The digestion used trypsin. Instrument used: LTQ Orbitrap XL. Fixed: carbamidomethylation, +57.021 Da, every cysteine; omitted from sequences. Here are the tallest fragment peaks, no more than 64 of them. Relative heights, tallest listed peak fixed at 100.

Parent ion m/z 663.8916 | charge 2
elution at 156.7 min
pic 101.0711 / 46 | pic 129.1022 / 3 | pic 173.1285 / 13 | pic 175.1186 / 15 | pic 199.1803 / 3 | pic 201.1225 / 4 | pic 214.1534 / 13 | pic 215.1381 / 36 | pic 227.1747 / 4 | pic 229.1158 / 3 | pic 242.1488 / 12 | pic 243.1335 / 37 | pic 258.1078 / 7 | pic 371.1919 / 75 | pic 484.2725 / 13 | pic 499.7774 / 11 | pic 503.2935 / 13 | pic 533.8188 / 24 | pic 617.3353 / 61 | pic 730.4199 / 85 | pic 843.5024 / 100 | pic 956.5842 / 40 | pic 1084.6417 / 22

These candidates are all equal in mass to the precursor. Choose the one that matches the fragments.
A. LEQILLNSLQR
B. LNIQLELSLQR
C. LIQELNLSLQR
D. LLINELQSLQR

Answer: A
Per candidate, the matched b and y ions number 10 for A, 2 for B, 6 for C and 3 for D.

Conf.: very strong, 99%
Assignments:
- 175.1186: y1 +R
- 503.2935: y4 +SLQ
- 617.3353: y5 +N
- 730.4199: y6 +L
- 843.5024: y7 +L
- 956.5842: y8 +I
- 1084.6417: y9 +Q
- 243.1335: b2 +LE
- 371.1919: b3 +Q
- 484.2725: b4 +I
- 533.8188: y9-H2O^2
- 215.1381: a2
- 173.1285: internal-SL-CO
- 199.1803: internal-IL-CO
- 201.1225: internal-SL
- 214.1534: internal-QI-CO
- 227.1747: internal-IL
- 242.1488: internal-QI
- 258.1078: internal-EQ
- 101.0711: immonium Q